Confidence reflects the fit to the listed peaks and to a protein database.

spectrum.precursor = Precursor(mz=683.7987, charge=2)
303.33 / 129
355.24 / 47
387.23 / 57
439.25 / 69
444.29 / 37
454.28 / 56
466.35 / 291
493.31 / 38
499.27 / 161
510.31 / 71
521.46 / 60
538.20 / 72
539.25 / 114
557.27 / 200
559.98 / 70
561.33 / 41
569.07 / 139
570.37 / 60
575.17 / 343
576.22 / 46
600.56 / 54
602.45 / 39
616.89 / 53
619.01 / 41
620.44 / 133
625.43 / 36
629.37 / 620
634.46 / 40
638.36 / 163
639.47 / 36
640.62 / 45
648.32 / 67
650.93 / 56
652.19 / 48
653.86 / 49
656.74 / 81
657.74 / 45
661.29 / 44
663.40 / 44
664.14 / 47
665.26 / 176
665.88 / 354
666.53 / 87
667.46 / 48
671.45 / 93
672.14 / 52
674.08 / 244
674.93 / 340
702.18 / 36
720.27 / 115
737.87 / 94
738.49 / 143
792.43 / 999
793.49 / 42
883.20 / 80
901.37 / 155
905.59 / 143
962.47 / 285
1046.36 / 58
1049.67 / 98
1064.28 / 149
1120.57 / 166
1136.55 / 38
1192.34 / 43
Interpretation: DDSSGLYYYGAR (confident)
Elemental formula: C60H83N15O22 | Monoisotopic mass: 1365.5837 Da | Share of listed intensity explained: 57% | Cleavages seen: 9 of 11 | Measured neutral mass: 1365.583 Da | Stretches of unproven order: G10-A11
Peaks accounted for: y3 303.33, b4-H2O 387.23, b5-H2O 444.29, y4 466.35, b6-H2O 557.27, y10^2+ 569.07, b6 575.17, b6 isotope 576.22, y5 629.37, precursor-H2O^2+ 674.93, b7-H2O 720.27, b7 738.49, y6 792.43, y6 isotope 793.49, b8 901.37, y7 905.59, y8 962.47, b9-H2O 1046.36, y9 1049.67, b9 1064.28, y10 1136.55, b11 1192.34

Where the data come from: The study's record names Bathymodiolus thermophilus and Bathymodiolus azoricus. Sample details: material: gill tissue. The digest was prepared with trypsin. MS2 resolution: low (0.5 m/z tolerance).